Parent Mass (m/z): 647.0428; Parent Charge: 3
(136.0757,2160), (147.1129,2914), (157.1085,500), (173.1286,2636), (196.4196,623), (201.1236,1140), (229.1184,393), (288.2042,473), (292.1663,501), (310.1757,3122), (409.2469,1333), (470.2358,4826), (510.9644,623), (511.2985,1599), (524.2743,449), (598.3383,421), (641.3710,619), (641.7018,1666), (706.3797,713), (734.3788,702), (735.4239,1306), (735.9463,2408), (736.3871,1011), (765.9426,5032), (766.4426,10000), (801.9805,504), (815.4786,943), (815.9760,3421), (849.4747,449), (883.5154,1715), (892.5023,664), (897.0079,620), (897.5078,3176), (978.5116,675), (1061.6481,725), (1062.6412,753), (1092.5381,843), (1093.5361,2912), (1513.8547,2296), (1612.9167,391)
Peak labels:
m/z 765.9426: b13(2+)
m/z 470.2358: b4
m/z 310.1757: y2
m/z 147.1129: y1
m/z 1513.8547: b13-NH3
m/z 136.0757: imm. Y
m/z 409.2469: y3
m/z 815.4786: b14(2+)
m/z 897.0079: b15(2+)
m/z 641.3710: precursor-NH3(3+)
m/z 292.1663: y2-H2O
m/z 524.2743: y4
m/z 598.3383: b5
m/z 1612.9167: b14-NH3
Match: RPTDKPLRLPLQDVYK, 90%
Modifications: none; Chemical formula: C88H147N25O24; Calculated mass: 1938.1051 Da; Precursor mass error: +0.8 ppm; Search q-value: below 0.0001; Protein match: Elongation factor 1-alpha (TEF, Q09069); Residues: 239-254; Observed mass: 1938.107 Da

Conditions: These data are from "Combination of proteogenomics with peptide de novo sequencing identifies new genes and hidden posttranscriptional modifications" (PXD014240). The sample comes from Sordaria macrospora. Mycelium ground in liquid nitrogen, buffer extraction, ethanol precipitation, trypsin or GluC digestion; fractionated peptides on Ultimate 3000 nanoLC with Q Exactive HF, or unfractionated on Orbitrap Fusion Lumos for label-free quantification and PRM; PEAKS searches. Experimental condition: strain: R19027 (wild type); genotype: wild type; genome: PRJNA391581; material: mycelium; time: 7 days; medium: BMM liquid medium; method: trypsin digestion, pH 8. The sample was digested using trypsin.